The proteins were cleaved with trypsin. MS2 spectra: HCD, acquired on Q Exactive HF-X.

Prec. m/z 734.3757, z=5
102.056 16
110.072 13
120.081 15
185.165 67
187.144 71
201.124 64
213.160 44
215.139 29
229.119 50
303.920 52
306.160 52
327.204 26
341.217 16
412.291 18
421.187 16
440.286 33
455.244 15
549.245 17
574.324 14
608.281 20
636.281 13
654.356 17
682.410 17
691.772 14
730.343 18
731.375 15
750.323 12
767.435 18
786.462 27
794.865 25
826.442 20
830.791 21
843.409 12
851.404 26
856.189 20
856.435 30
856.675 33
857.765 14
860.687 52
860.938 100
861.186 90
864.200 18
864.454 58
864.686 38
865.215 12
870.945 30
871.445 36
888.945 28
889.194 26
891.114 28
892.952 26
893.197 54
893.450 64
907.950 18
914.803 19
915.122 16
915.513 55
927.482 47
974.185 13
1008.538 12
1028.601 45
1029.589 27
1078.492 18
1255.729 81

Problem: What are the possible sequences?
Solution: VEALRDAATAVEQEKEILLEMIHSIQNSQDMR (secure)

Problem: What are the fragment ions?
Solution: {"y2+": 306.160, "y3+": 421.187, "y4+": 549.245, "y5+": 636.281, "y6+": 750.323, "y9+": 1078.492, "y10++": 608.281, "y12++": 730.343, "y13++": 794.865, "y14++": 851.404, "y15++": 907.950, "y21+++": 857.765, "b2+": 229.119, "b8+": 826.442, "b9+": 927.482, "b16++": 870.945, "b9-H2O++": 455.244, "a2+": 201.124, "E immonium": 102.056, "H immonium": 110.072, "b16++ iso1": 871.445}
Probable second peptide in the scan: IVGGLIELVDQLAK (2+), giving b2+ 213.160, b4+ 327.204, b5+ 440.286, y5+ 574.324, b7+ 682.410, y8+ 915.513, y9+ 1028.601, y12+ 1255.729